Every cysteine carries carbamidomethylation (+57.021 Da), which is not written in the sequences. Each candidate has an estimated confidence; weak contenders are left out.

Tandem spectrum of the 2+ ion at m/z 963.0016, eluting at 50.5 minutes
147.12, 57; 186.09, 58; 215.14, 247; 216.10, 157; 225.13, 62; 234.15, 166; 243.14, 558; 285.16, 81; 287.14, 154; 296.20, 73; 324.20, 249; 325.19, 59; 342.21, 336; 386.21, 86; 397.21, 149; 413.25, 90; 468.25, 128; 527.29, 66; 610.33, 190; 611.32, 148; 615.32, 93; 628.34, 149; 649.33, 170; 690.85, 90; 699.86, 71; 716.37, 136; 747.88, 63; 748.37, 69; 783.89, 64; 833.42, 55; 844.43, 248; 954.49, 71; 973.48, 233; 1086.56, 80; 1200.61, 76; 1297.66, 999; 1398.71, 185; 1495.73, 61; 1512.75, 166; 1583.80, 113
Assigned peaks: y1 +K 147.12; y2 +S 234.15; y3 +Y 397.21; y4 +A 468.25; y5 +F 615.32; y6 +T 716.37; y8 +GA 844.43; y9 +E 973.48; y10 +I 1086.56; y11 +N 1200.61; y12 +P 1297.66; y12++ 649.33; y13 +T 1398.71; y13++ 699.86; y14 +N 1512.75; y15 +A 1583.80; b2 +EL 243.14; b3 +V 342.21; b4 +A 413.25; b5 +N 527.29; b6 +T 628.34; y13-H2O++ 690.85; y14-NH3 1495.73; y14-H2O++ 747.88; y14-NH3++ 748.37; y15-NH3++ 783.89; y16-NH3++ 833.42; b2-H2O 225.13; b3-H2O 324.20; b6-H2O 610.33; b6-NH3 611.32; a2 215.14; prec-NH3++ 954.49; internal AN 186.09; internal NT 216.10; internal VAN 285.16; internal ANT 287.14; internal PNI 325.19; internal VANT 386.21
Peptide: ELVANTPNIEGATFAYSK (confident, 99%)
Chemical formula: C86H133N21O29
Calculated mass: 1923.9578 Da
Bonds covered: 15 of 17
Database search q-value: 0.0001
From protein: Gfo/Idh/MocA family oxidoreductase (BTBSAS_160018, A0A1D2KBP8)
Protein positions: 136-153
Species: Brochothrix thermosphacta
Neutral mass: 1923.989 Da
Order not fixed by the main ion series: E1-L2, G11-A12

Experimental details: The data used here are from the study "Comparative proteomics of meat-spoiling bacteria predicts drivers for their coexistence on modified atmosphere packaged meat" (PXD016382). Peptides were generated by digestion with trypsin. MS instrument: Q Exactive HF-X | fragmentation: HCD.